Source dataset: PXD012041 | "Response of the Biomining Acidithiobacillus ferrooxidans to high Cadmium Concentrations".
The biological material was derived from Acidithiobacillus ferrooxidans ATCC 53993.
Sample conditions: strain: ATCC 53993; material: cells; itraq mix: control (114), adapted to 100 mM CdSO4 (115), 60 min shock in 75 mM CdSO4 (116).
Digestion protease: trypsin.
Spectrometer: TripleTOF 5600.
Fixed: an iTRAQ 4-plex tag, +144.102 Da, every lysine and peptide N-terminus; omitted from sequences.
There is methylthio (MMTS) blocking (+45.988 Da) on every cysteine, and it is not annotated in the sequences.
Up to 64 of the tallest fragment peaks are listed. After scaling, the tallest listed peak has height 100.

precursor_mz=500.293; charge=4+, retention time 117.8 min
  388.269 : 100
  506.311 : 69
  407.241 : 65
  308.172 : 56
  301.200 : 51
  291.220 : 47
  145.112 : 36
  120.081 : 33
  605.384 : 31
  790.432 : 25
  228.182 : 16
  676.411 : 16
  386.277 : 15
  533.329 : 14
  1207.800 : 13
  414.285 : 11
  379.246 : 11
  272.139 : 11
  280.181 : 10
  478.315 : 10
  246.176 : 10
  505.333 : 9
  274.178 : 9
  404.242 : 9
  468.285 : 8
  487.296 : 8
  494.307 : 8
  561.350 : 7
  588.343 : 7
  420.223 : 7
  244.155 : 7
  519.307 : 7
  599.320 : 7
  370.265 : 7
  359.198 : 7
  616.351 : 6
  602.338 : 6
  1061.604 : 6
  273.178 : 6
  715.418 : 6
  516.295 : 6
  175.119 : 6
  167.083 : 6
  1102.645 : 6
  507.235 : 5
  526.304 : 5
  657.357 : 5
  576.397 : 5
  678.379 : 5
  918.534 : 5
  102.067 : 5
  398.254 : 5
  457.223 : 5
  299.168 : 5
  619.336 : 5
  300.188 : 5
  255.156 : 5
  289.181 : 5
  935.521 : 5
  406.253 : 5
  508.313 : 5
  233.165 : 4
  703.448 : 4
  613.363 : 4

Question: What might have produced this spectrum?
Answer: YVVVAFLKPSSMPK, 99%

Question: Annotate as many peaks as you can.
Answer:
y1: 291.220
y2: 388.269
y3: 519.307
y6: 790.432
b1: 308.172
b2: 407.241
b3: 506.311
b4: 605.384
b5: 676.411
a1: 280.181
a2: 379.246
a3: 478.315
Imm-F: 120.081

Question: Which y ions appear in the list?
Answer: y1, y2, y3 and y6.

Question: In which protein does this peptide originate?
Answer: Thiol:disulfide interchange protein DsbG (DN052_00115, A0A2W1KQH2), residues 171 to 184.

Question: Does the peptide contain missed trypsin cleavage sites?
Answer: No site was missed.